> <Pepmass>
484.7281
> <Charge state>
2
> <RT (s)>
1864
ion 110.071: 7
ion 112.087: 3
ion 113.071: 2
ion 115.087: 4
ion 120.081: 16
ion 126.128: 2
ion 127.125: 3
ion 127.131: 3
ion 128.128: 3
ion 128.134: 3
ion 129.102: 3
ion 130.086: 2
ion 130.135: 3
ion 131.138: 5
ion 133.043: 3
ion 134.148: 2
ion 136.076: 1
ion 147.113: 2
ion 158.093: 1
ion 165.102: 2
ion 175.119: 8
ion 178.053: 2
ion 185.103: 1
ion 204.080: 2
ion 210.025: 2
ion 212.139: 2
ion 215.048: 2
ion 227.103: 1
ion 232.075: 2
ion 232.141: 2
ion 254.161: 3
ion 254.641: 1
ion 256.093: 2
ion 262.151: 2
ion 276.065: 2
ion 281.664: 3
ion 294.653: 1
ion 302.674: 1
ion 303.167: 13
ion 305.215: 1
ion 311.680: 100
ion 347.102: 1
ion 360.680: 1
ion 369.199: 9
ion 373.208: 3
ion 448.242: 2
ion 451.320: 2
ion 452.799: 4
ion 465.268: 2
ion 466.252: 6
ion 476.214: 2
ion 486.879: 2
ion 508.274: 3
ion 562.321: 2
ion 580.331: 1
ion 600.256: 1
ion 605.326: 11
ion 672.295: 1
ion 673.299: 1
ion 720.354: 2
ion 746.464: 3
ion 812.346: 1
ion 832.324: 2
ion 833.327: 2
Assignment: AC(cam)DPRHGR (confident, 98%)
Elemental formula: C37H61N17O12S | Monoisotopic mass: 967.4406 Da | Mass error: +1.0 ppm | Matched intensity: 62% | Cleavages seen: 5 of 7 | Termini: one end was not made by the enzyme | Stretches of unproven order: A1-C2, P4-R5
Labelled peaks:
110.071	immonium H
112.087	immonium R-17
133.043	immonium C(cam)
158.093	y1-17
175.119	y1
204.080	a2
232.075	b2
232.141	y2
254.161	internal-PR
254.641	y4-17^2+
276.065	internal-C(cam)D
303.167	y5-17^2+
311.680	y5^2+
347.102	b3
360.680	y6-17^2+
369.199	y3
448.242	internal-PRHG
476.214	precursor-17^2+
508.274	y4-17
600.256	b5
605.326	y5-17
720.354	y6-17

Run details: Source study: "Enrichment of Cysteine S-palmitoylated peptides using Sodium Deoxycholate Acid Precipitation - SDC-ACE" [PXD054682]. The study covers Acyrthosiphon pisum and Mus musculus. Sample conditions: material: tissue membrane protein fraction (pooled TMT mix of six tissues); tmt channels: kidney, heart, brain, liver, brown adipose tissue, white adipose tissue (2 replicates each), tissue mixture; extract: SDC-ACE enriched de-palmitoylated peptides; method: TMTpro labelling, high pH RP fractionation, Orbitrap Exploris 480, HCD; fraction: high pH fraction 02. Proteins were subjected to digestion with trypsin. Fragmented using HCD.